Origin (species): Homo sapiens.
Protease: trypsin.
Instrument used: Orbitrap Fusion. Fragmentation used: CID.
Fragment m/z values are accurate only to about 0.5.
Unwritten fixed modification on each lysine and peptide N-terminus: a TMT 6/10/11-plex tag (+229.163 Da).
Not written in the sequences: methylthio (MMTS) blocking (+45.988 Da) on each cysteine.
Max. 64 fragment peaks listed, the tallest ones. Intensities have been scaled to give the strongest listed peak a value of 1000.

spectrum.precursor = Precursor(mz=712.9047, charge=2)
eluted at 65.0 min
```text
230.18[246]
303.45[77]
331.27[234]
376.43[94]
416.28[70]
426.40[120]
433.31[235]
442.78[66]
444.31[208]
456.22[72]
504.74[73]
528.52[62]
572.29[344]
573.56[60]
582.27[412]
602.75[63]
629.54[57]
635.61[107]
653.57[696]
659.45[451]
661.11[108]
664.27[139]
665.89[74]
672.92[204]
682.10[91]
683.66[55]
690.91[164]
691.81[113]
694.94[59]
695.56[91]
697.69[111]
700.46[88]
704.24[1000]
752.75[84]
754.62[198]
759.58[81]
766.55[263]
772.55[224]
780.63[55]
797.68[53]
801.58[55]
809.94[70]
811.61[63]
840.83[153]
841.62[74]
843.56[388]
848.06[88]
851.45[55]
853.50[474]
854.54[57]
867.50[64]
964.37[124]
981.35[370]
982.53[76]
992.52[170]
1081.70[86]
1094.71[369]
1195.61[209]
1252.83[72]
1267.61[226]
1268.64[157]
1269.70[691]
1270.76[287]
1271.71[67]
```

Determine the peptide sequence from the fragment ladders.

The precursor, m/z 712.9047 with charge state 2+, has neutral mass 1423.795 Da.

y ladder as read from the C-terminus, with water plus a proton (19.018) as the base:
y1 376.43: +357.41 = K(+229.16)
y2 433.31: +56.88 = G
y3 582.27: +148.96 = C(+45.99)
y4 653.57: +71.30 = A
y5 766.55: +112.98 = L/I
y6 853.50: +86.95 = S
y8 1094.71: +241.21 = a gap (could be L/I + Q, in either order)
Interval from the last y ion to the full peptide (MH+): 330.09 = T with the terminal +229.16

From a start of one proton (1.007), the b ions read from the N-terminal end:
b1 331.27: +330.26 = T with the terminal +229.16
b2 444.31: +113.04 = L/I
b3 572.29: +127.98 = Q
b4 659.45: +87.16 = S
b5 772.55: +113.10 = L/I
b6 843.56: +71.01 = A
b7 992.52: +148.96 = C(+45.99)
What is left from the last b ion to MH+ less water: 414.27 = a gap (could be G + K(+229.16), in either order)

The matching sequence is TLQSLACGK, which has a calculated mass of 1423.793 Da. The steps do not tell L from I, so the letters chosen there are not shown by the ladders.

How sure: firm
Peak annotations:
| m/z | ion |
|---|---|
| 331.27 | b1+ |
| 376.43 | y1+ |
| 426.40 | b2-H2O+ |
| 433.31 | y2+ |
| 444.31 | b2+ |
| 572.29 | b3+ |
| 582.27 | y3+ |
| 653.57 | y4+ |
| 659.45 | b4+ |
| 704.24 | p-H2O++ |
| 766.55 | y5+ |
| 772.55 | b5+ |
| 843.56 | b6+ |
| 853.50 | y6+ |
| 854.54 | y6+ M+1 |
| 992.52 | b7+ |
| 1094.71 | y8+ |